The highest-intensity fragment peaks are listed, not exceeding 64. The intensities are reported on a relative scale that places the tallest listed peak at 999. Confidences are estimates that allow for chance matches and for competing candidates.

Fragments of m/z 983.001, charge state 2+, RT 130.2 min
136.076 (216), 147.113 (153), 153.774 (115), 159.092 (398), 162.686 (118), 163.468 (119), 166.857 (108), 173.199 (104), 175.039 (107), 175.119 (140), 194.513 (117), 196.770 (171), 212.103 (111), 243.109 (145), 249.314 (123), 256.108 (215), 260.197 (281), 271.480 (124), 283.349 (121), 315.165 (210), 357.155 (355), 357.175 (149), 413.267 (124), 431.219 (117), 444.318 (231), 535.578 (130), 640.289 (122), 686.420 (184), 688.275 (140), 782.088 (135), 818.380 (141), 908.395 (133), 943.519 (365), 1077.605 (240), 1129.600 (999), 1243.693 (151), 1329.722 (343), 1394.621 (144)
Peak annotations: 1129.600 y9; 159.092 imm(W); 943.519 y8; 357.155 b3-H2O; 1329.722 y11; 260.197 y2; 444.318 y4; 256.108 b2-H2O; 315.165 internal NSI; 686.420 y6; 147.113 y1; 243.109 internal QN; 818.380 b7-H2O
Assignment: WSTFNSIWEQNQALLK
Confidence in the match: good, 90%
Elemental formula: C91H133N23O26 | Intensity explained: 54% | Cleavages seen: 7 of 15 | Protein match: endothelin-converting enzyme 1 (ece2b, A0A8P4KJM0) | Location: 139-154 | Order taken from the database: W1-N5, S6-I7, E9-Q10, N11-Q12, A13-L14

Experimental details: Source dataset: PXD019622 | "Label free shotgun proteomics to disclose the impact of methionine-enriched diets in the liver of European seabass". The sample is from Dicentrarchus labrax. The sample: material: liver; time: 85 days of feeding. Proteolysis: trypsin. Run on Q Exactive.